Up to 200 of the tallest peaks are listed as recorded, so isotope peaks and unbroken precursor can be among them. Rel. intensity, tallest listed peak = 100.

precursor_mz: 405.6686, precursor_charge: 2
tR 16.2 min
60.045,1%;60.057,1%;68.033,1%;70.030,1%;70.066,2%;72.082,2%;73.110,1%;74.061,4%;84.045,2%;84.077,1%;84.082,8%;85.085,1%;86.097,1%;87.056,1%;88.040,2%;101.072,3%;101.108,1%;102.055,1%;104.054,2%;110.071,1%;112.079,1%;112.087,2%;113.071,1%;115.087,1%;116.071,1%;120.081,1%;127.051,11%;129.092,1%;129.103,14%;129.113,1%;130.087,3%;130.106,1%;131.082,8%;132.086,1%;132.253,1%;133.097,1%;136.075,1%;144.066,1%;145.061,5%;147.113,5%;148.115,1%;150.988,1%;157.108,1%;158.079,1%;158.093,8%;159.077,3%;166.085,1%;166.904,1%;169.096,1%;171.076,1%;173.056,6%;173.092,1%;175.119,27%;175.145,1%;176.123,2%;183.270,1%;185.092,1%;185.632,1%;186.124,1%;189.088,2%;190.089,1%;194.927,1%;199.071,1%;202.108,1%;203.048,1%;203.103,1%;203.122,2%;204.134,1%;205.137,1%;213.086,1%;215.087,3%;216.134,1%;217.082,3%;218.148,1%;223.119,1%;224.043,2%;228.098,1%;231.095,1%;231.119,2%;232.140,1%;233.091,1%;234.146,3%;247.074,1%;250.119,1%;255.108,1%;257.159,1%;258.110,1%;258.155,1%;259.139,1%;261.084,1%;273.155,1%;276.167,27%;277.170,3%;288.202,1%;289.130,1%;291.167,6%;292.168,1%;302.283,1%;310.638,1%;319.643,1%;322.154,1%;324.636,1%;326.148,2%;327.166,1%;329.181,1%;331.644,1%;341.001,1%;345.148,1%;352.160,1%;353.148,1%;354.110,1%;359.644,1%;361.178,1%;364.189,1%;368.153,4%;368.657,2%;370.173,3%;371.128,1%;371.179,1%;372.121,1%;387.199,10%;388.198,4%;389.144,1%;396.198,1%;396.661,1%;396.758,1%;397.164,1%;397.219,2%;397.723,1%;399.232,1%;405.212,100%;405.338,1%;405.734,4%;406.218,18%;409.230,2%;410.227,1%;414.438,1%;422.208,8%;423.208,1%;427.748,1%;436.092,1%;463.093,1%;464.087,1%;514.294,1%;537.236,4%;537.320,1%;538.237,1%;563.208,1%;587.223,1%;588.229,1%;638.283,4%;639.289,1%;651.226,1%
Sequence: GDTDMGSK
Probability correct: 0.99
Also possible: -
Monoisotopic mass: 809.3225 Da; Error: +0.1 ppm; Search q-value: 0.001; Organism: Ectocarpus siliculosus; Measured neutral mass: 809.323 Da
Labelled peaks:
| m/z | ion |
|---|---|
| 129.103 | y1-H2O |
| 422.208 | y4 |
| 84.082 | Imm-K-NH3 |
| 173.056 | b2 |
| 291.167 | y3 |
| 145.061 | a2 |
| 147.113 | y1 |
| 368.153 | y7-H2O++ |
| 537.236 | y5 |
| 638.283 | y6 |
| 74.061 | Imm-T |
| 130.087 | y1-NH3 |
| 234.146 | y2 |
| 88.040 | Imm-D |
| 368.657 | y7-H2O++ M+1 |
| 104.054 | Imm-M |
| 396.661 | prec-H2O++ |
| 423.208 | y4 M+1 |
| 319.643 | y6++ |
| 292.168 | y3 M+1 |
| 310.638 | y6-H2O++ |
| 216.134 | y2-H2O |
| 60.045 | Imm-S |
| 538.237 | y5 M+1 |
| 130.106 | y1-H2O M+1 |
| 639.289 | y6 M+1 |
| 397.164 | prec-H2O++ M+1 |
| 273.155 | y3-H2O |
| 101.108 | Imm-K |
| 148.115 | y1 M+1 |
| 85.085 | Imm-K-NH3 M+1 |

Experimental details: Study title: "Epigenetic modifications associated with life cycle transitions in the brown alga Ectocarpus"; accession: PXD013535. Organism(s): Ectocarpus siliculosus. The proteins had been digested by trypsin. MS instrument: Q Exactive HF-X | fragmentation: HCD.